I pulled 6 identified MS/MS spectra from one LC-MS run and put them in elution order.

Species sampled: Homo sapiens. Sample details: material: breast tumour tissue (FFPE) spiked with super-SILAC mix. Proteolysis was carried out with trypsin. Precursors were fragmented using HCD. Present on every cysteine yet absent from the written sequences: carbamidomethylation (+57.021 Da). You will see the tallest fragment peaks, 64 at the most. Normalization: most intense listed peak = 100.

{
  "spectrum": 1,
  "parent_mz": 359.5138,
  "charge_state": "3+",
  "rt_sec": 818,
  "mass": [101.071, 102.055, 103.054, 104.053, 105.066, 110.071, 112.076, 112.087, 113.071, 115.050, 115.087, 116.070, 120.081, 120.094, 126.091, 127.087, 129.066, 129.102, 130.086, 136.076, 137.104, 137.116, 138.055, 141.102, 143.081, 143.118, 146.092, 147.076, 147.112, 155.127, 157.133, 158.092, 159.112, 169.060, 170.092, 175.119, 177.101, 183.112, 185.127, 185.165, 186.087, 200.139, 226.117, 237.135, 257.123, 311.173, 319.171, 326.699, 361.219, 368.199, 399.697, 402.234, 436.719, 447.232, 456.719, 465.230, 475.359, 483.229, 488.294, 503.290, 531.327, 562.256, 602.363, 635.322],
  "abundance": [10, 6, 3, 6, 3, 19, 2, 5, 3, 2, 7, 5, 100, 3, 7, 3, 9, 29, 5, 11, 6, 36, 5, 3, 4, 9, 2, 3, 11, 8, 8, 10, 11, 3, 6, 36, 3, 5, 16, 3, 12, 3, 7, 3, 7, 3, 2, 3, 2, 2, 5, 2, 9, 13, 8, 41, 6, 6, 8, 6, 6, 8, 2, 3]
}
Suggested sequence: FGGPRDQGSR (0.99)
Calculated mass: 1075.5159 Da | Precursor error: +3.4 ppm | Observed mass: 1075.520 Da
Fragment ions: 101.07 [imm. Q], 112.09 [imm. R-NH3], 120.08 [imm. F], 158.09 [y1-NH3], 175.12 [y1], 177.10 [a2], 319.17 [y3], 399.70 [y7-NH3++], 436.72 [y8++], 447.23 [y4], 456.72 [y9-NH3++], 465.23 [y9++], 562.26 [y5]

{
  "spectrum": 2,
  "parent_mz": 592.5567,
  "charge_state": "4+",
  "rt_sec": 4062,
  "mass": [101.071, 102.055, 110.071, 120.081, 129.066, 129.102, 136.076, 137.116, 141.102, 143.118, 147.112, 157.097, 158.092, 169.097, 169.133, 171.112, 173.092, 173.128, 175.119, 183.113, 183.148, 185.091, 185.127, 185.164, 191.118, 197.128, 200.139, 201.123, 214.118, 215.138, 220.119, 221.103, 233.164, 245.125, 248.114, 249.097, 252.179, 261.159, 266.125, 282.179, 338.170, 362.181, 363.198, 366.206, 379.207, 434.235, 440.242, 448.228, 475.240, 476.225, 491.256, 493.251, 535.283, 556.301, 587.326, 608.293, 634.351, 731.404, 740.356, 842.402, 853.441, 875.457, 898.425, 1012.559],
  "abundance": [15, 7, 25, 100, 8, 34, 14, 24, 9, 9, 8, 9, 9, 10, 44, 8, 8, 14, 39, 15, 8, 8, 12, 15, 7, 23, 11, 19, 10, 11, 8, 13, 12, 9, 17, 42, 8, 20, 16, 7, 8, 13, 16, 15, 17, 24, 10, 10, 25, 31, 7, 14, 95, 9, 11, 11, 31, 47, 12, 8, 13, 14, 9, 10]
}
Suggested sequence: QHLNPPGGKTSDIFGSPVTATSR (0.90)
Calculated mass: 2366.1979 Da | Precursor error: -0.1 ppm | Observed mass: 2366.198 Da
Fragment ions: 101.07 [a1], 110.07 [imm. H], 120.08 [imm. F], 157.10 [internal-SP-CO], 158.09 [y1-NH3], 169.13 [internal-PV-CO], 173.09 [internal-TA], 173.13 [internal-VT-CO], 175.12 [y1], 183.11 [internal-VT-H2O], 185.09 [internal-SP], 197.13 [internal-PV], 201.12 [internal-VT], 233.16 [internal-IF-CO], 245.13 [y2-NH3], 248.11 [b2-H2O], 249.10 [b2-NH3], 261.16 [internal-IF], 266.13 [b2], 362.18 [b3-NH3], 363.20 [y3], 366.21 [y7++], 379.21 [b3], 434.24 [y4], 475.24 [b4-H2O], 476.23 [b4-NH3], 493.25 [b4], 535.28 [y5], 608.29 [b12-NH3++], 634.35 [y6], 731.40 [y7], 875.46 [y9]

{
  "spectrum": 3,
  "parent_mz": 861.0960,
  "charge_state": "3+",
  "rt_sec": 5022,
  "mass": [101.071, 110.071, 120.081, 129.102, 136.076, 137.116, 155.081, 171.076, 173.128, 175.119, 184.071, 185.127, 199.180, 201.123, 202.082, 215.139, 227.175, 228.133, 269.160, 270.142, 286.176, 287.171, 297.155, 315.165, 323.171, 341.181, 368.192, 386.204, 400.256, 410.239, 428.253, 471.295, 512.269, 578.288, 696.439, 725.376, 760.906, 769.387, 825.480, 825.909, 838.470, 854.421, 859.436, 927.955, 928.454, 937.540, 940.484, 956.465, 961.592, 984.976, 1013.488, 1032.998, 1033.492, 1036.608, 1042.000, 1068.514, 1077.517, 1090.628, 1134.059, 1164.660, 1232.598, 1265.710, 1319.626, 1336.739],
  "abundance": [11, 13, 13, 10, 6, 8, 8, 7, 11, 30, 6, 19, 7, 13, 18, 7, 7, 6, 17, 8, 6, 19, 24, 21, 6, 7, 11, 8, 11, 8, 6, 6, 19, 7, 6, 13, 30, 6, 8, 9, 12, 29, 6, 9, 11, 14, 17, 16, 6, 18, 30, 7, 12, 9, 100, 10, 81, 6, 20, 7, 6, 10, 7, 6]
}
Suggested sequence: GGSLLAGGGGFGGGSLSGGGGSRSISASSAR (0.90)
Calculated mass: 2580.2641 Da | Precursor error: +0.8 ppm | Observed mass: 2580.266 Da
Fragment ions: 120.08 [imm. F], 173.13 [internal-SL-CO], 175.12 [y1], 184.07 [b3-H2O], 185.13 [internal-LA], 199.18 [internal-LL-CO], 201.12 [internal-SL], 202.08 [b3], 227.18 [internal-LL], 287.17 [a4], 297.16 [b4-H2O], 315.17 [b4], 400.26 [a5], 410.24 [b5-H2O], 428.25 [b5], 578.29 [y6], 725.38 [y16++], 825.91 [y19++], 854.42 [y20++], 927.96 [y21++], 928.45 [y21++ iso1], 956.47 [y22++], 984.98 [y23++], 1013.49 [y24++], 1033.00 [y25-H2O++], 1033.49 [y25-NH3++], 1042.00 [y25++], 1068.51 [y26-H2O++], 1077.52 [y26++], 1134.06 [y27++], 1232.60 [y14-NH3], 1319.63 [y15-NH3]

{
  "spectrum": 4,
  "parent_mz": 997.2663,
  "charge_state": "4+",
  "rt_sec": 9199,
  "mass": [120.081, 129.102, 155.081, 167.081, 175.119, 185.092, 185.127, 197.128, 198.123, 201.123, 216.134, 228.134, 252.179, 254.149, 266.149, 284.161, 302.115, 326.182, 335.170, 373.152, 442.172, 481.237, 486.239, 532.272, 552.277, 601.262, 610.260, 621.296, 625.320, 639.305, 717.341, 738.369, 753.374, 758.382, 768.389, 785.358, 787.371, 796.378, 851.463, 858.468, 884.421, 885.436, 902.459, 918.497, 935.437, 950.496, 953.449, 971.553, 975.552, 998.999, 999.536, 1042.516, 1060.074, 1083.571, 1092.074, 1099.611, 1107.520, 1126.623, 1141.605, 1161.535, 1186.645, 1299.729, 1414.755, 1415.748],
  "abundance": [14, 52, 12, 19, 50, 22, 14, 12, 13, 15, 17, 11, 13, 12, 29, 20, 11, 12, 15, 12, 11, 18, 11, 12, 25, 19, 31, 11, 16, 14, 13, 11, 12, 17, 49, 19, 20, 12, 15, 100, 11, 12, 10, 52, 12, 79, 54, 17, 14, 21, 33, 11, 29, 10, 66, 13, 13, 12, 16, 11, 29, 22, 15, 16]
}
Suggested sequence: AGSKPPSCPAPGPTGAASIVPSVPGM[+15.9949]ALDLSQIPTKELDR (0.90)
Calculated mass: 3985.0289 Da | Precursor error: +1.8 ppm | Observed mass: 3985.036 Da
Fragment ions: 155.08 [internal-PG], 167.08 [internal-PS-H2O], 175.12 [y1], 185.09 [internal-PS], 185.13 [internal-AL], 197.13 [internal-VP], 198.12 [internal-SK-H2O], 201.12 [internal-SI], 216.13 [internal-SK], 254.15 [internal-VPG], 266.15 [internal-PAP], 284.16 [internal-VPS], 302.12 [internal-PGM[+15.9949]], 326.18 [b4-H2O], 373.15 [internal-PGM[+15.9949]A], 442.17 [internal-PPSC], 481.24 [internal-PGPTGA], 486.24 [internal-PGM[+15.9949]AL], 532.27 [y4], 601.26 [internal-PGM[+15.9949]ALD], 610.26 [internal-PPSCPA], 717.34 [b16++], 785.36 [b8], 787.37 [b18-H2O++], 796.38 [b18++], 858.47 [y7], 902.46 [b20++], 918.50 [y17-CH4SO++], 935.44 [b10-H2O], 950.50 [y17++], 953.45 [b10], 971.55 [y8], 1060.07 [y20-CH4SO++], 1092.07 [y20++], 1099.61 [y9], 1107.52 [b12], 1141.61 [y21++], 1186.65 [y10], 1299.73 [y11], 1414.76 [y12], 1415.75 [y12 iso1]

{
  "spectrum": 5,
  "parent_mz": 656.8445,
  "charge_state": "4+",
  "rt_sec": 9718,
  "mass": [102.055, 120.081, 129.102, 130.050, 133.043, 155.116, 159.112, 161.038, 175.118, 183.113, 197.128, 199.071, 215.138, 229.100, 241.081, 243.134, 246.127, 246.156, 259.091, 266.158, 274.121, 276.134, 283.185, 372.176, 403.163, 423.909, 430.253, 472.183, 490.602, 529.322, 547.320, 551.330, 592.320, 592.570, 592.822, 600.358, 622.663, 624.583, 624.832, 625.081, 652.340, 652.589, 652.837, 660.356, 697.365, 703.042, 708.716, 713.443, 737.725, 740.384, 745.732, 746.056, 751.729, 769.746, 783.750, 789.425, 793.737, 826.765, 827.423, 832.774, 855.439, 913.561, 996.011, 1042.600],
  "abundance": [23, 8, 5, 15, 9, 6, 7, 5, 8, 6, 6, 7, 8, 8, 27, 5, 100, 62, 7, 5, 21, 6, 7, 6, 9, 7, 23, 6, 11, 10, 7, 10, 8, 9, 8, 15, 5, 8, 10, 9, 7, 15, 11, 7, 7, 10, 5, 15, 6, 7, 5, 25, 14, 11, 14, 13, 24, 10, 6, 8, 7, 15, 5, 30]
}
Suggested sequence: [+42.0106]-SELEQLRQEAEQLRNQIRDAR (0.90)
Calculated mass: 2623.3426 Da | Precursor error: +2.4 ppm | Observed mass: 2623.349 Da
Fragment ions: 102.06 [a1], 130.05 [b1], 175.12 [y1], 241.08 [b2-H2O], 246.16 [y2], 259.09 [b2], 372.18 [b3], 423.91 [y10+++], 490.60 [y12+++], 592.32 [y19++++], 592.57 [y19++++ iso1], 592.82 [y19++++ iso2], 624.58 [y20++++], 624.83 [y20++++ iso1], 625.08 [y20++++ iso2], 652.34 [precursor-H2O++++], 652.59 [precursor-NH3++++], 652.84 [precursor-NH3++++ iso1], 708.72 [y17+++], 751.73 [y18+++], 789.43 [y19+++], 793.74 [b19+++], 855.44 [y7-NH3]

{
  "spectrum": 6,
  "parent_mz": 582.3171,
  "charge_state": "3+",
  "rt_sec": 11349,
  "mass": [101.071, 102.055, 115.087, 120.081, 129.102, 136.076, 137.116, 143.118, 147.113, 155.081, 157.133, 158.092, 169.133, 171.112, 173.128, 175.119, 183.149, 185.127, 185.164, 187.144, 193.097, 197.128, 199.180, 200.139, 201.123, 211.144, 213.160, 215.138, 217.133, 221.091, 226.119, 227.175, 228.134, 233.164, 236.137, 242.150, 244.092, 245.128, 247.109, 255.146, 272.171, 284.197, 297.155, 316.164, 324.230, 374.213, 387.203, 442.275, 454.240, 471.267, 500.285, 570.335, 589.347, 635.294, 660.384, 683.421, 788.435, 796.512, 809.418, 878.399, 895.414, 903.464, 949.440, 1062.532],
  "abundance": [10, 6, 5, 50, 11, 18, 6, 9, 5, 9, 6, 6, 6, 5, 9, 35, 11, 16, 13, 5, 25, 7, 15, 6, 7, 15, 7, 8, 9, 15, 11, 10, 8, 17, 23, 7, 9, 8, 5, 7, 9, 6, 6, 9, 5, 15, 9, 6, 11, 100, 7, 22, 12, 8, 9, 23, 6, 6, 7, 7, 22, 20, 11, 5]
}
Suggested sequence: GYVQDPFAALLVPGAAR (0.99)
Calculated mass: 1743.9308 Da | Precursor error: -0.8 ppm | Observed mass: 1743.929 Da
Fragment ions: 101.07 [imm. Q], 120.08 [imm. F], 136.08 [imm. Y], 155.08 [internal-PG], 157.13 [internal-AL-CO], 158.09 [y1-NH3], 169.13 [internal-VP-CO], 175.12 [y1], 185.13 [internal-AL], 185.16 [internal-LV-CO], 193.10 [a2], 197.13 [internal-VP], 199.18 [internal-LL-CO], 200.14 [internal-VQ-CO], 213.16 [internal-LV], 217.13 [internal-PF-CO], 221.09 [b2], 226.12 [internal-PGA], 227.18 [internal-LL], 228.13 [internal-VQ], 236.14 [y5++], 244.09 [internal-QD], 245.13 [internal-PF], 297.16 [internal-PGAA], 316.16 [internal-PFA], 374.21 [y4], 387.20 [internal-PFAA], 454.24 [y5-NH3], 471.27 [y5], 500.29 [internal-PFAAL], 570.34 [y6], 683.42 [y7], 796.51 [y8], 878.40 [b8], 949.44 [b9], 1062.53 [b10]